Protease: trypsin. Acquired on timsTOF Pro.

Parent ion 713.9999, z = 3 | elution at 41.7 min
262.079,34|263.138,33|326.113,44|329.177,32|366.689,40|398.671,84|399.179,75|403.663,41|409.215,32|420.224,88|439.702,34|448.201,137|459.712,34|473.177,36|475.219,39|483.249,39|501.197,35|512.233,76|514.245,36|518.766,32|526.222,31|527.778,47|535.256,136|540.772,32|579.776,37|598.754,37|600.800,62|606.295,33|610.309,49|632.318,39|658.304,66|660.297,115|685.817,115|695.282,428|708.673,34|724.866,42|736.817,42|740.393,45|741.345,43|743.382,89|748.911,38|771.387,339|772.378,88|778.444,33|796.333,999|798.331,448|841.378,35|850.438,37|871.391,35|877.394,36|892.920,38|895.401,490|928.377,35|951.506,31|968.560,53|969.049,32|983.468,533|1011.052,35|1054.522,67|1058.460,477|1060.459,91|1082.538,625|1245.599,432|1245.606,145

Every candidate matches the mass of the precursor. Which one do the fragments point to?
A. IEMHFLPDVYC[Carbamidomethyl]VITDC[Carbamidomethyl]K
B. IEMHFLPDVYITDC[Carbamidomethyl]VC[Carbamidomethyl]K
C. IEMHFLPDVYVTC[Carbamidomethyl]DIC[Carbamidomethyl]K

Selected: C, IEMHFLPDVYVTC[Carbamidomethyl]DIC[Carbamidomethyl]K.

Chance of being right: 0.99
Ion assignments: 420.224 y3 +IC[Carbamidomethyl]K, 535.256 y4 +D, 695.282 y5 +C[Carbamidomethyl], 796.333 y6 +T, 398.671 y6^2+, 895.401 y7 +V, 448.201 y7^2+, 1058.460 y8 +Y, 658.304 b5, 771.387 b6 +L, 983.468 b8 +PD, 1082.538 b9 +V, 1245.599 b10 +Y, 877.394 y7-18, 850.438 b7-18, 263.138 internal VY, 475.219 internal PDVY